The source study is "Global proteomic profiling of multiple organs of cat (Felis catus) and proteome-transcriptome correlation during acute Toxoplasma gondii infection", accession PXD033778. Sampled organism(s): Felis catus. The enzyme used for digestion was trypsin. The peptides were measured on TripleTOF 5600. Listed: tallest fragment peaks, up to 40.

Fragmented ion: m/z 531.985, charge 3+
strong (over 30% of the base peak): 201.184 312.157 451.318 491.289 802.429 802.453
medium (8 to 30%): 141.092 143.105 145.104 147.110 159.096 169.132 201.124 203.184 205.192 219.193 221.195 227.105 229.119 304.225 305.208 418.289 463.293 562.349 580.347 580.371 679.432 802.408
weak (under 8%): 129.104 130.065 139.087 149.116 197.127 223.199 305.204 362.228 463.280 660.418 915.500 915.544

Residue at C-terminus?
The residue is lysine (K).

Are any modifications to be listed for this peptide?
Yes, list an iTRAQ 8-plex tag on the N-terminus and an iTRAQ 8-plex tag on K8.

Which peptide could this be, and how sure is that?
[iTRAQ8plex]-WPVDLVEK[iTRAQ8plex]
Chance of being right: 99%

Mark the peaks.
int PVD 312.157, y1 451.318, a1 463.293, b1 491.289, y2-H2O 562.349, y2 580.371, y3 679.432, b4 802.429

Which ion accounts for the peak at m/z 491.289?
The identity of the m/z 491.289 peak is b1: the first residue (W), charge 1+.

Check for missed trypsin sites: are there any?
Zero missed sites.